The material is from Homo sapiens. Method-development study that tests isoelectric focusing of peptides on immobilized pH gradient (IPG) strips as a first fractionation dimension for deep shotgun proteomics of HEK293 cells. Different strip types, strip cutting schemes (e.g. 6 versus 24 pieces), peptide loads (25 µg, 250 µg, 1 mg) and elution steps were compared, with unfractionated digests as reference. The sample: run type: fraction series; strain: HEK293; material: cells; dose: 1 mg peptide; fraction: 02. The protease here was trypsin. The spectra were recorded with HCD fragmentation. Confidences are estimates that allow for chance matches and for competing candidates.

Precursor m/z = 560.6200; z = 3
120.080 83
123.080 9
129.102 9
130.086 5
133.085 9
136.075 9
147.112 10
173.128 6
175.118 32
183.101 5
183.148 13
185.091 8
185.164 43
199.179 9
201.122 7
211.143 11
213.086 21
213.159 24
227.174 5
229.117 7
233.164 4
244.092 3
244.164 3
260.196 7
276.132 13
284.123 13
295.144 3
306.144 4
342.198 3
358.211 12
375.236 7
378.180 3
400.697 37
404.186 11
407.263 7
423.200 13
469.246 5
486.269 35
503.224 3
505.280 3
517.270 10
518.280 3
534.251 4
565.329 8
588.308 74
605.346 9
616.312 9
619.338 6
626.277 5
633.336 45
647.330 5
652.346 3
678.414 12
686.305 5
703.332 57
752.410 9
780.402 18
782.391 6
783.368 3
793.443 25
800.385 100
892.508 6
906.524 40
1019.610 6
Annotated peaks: 175.118 [y1 +R], 404.186 [y3 +ND], 517.270 [y4 +L], 588.308 [y5 +A], 703.332 [y6 +D], 800.385 [y7 +P], 400.697 [y7(2+)], 211.143 [b2 +PL], 358.211 [b3 +F], 486.269 [b4 +Q], 633.336 [b5 +F], 780.402 [b6 +F], 686.305 [y6-NH3], 782.391 [y13-H2O(2+)], 469.246 [b4-NH3], 616.312 [b5-NH3], 183.148 [a2], 605.346 [a5], 752.410 [a6], 185.091 [int PD-CO], 213.086 [int PD], 276.132 [int FQ], 284.123 [int PDA], 295.144 [int FF], 423.200 [int FQF], 626.277 [int PDALND], 120.080 [immonium F]
First choice: PLFQFFVPDALNDR via the M+1 peak
Confidence: 90%
Mods: none
Chemical formula: C80H115N19O21
Calculated mass: 1677.8515 Da
Matched intensity: 67%
From protein: Stalled ribosome sensor GCN1 (GCN1, Q92616)
Protein positions: 1255-1268
Organism: Homo sapiens
Precursor neutral mass: 1678.838 Da (M+1 peak)
Stretches of unproven order: P1-L2, N12-D13